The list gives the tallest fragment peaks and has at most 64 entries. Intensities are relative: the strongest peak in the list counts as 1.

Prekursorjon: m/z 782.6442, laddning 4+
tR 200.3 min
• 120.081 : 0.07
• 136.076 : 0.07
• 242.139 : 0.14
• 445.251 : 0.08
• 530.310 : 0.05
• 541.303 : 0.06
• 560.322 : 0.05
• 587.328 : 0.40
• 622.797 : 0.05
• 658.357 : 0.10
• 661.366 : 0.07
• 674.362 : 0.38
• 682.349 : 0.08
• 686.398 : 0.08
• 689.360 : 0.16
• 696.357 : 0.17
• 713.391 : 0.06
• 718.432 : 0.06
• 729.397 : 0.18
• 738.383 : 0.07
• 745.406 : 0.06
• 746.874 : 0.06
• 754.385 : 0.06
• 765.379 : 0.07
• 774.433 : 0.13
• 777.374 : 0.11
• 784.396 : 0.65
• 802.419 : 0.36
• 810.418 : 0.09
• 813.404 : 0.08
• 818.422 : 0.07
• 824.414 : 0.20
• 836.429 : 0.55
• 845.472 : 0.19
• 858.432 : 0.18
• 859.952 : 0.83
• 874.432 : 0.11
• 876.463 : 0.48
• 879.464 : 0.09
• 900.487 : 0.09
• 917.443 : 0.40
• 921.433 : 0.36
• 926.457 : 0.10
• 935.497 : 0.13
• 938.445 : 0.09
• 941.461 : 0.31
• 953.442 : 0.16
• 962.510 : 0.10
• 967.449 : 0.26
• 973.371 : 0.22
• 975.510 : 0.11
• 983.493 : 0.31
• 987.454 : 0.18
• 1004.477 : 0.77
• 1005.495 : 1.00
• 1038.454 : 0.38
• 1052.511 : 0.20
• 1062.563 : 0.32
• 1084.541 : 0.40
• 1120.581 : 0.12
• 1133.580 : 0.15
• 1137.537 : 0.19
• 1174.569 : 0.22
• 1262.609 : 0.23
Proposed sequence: C[Pyro-carbamidomethyl]LREEIHKDLLVTGAYEISDQSGGAGGLR
Confidence: unlikely, 35%
Precursor neutral mass: 3126.548 Da
Fragment matches:
530.310 y6
587.328 y7
674.362 y8
802.419 y9
917.443 y10
1004.477 y11
921.433 b7
745.406 b12++
824.414 b14++
859.952 b15++
941.461 b16++
1062.563 b18++
784.396 y9-H2O
987.454 y11-NH3
1262.609 b22-NH3++
136.076 immonium Y

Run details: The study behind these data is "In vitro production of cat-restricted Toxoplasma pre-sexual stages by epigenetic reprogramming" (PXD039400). Species listed for the study: Homo sapiens and Toxoplasma gondii RH. Experimental condition: strain: RH AP2XII-1 mAID / AP2XI-2 mAID; material: infected human foreskin fibroblast cells; genotype: AP2XII-1 and AP2XI-2 conditional double knockdown (auxin-inducible degron); treatment: indole-3-acetic acid (AP2 depletion); time: 48 h; medium: DMEM with 10% fetal bovine serum. The protease used was trypsin. What were the spectra measured on? Q Exactive HF.